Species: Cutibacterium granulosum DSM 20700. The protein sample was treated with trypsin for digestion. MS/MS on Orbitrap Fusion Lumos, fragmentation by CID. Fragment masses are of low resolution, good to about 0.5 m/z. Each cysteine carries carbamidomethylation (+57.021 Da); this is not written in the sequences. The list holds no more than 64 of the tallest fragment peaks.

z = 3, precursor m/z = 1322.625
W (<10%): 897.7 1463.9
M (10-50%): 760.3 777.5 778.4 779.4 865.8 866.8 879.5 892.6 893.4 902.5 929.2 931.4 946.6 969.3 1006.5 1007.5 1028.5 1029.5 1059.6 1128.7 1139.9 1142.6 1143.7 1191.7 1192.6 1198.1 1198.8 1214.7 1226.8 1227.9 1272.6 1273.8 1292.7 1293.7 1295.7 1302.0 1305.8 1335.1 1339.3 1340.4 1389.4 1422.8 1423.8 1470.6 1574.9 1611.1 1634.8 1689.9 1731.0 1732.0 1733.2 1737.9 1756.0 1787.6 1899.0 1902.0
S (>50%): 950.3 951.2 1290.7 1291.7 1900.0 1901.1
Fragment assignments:
b12	1290.7
y18²⁺	950.3
y7	777.5
b10	1028.5
y16	1731.0
y8	892.6
y18	1899.0
b34-H2O²⁺	1787.6
y10	1142.6
b11	1191.7
b10+i	1029.5
y10+i	1143.7
y8+i	893.4
b34³⁺	1198.1
y31³⁺	1128.7
y21³⁺ or y7-NH3	760.3
y21²⁺	1139.9
b12-H2O	1272.6
Candidates:
- GHSITSM[Oxidation]QAVYVPADDYTDPAPATTFAHLDATTELSR (0.90)
Calculated monoisotopic mass: 3964.8425 Da | Cleavages seen: 11 of 36 | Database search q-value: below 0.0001 | Taxon: Cutibacterium granulosum | Observed mass: 3964.853 Da | Order not shown by the fragments: G1-S6, M7-V10, P13-D16, Y17-D19, P20-A21, P22-A27, H28-L29, A31-E34, L35-R37